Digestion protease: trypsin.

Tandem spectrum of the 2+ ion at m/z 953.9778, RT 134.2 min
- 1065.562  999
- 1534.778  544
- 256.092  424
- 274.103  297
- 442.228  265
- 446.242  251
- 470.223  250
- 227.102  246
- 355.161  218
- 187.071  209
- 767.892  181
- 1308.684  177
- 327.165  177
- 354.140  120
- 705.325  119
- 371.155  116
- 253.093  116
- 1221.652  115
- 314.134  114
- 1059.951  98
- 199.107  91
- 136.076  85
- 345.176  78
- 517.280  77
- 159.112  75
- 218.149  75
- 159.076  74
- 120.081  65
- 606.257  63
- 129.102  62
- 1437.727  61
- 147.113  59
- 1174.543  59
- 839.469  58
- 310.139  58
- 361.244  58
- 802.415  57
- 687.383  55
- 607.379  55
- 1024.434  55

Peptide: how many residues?
It has 18 residues.

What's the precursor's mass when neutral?
1905.941 Da; that is (m/z − 1.00728) times 2.

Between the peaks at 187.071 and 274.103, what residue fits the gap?
Measured gap 87.032 versus residue mass 87.032: a match to serine (S).

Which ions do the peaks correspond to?
147.113,y1+
361.244,y3+
607.379,y5+
839.469,y7+
1065.562,y9+
1221.652,y11+
1308.684,y12+
1437.727,y13+
1534.778,y14+
767.892,y14++
187.071,b2+
274.103,b3+
470.223,b5+
129.102,y1-H2O+
256.092,b3-H2O+
355.161,b4-H2O+
159.076,a2+
442.228,a5+
199.107,int. PE-CO
227.102,int. PE
314.134,int. PES
371.155,int. PESG
606.257,int. PETMF
705.325,int. PETMFV
120.081,immonium F

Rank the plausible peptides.
GESVPESGVPETMFVLTK, probability 99%

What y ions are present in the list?
y1, y3, y5, y7, y9, y11, y12, y13 and y14.